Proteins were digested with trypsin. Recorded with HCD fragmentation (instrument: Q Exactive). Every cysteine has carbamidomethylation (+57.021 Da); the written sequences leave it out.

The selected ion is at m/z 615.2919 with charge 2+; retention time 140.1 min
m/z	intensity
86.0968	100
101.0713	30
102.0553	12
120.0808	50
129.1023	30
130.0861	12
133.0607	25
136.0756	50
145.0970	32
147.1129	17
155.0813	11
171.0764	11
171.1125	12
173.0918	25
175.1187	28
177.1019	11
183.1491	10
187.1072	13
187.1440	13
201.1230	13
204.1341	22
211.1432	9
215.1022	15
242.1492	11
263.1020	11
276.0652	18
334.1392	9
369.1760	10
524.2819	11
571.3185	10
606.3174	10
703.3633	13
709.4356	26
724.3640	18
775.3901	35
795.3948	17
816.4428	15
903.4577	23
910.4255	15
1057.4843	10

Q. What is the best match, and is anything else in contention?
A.
1. TAFDAAEYSVR | 0.99

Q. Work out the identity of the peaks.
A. 102.0553 -> E immonium | 120.0808 -> F immonium | 136.0756 -> Y immonium | 145.0970 -> a2 | 155.0813 -> b2-18 | 173.0918 -> b2 | 175.1187 -> y1 | 334.1392 -> int(AFD) | 524.2819 -> y4 | 724.3640 -> y6 | 795.3948 -> y7 | 910.4255 -> y8 | 1057.4843 -> y9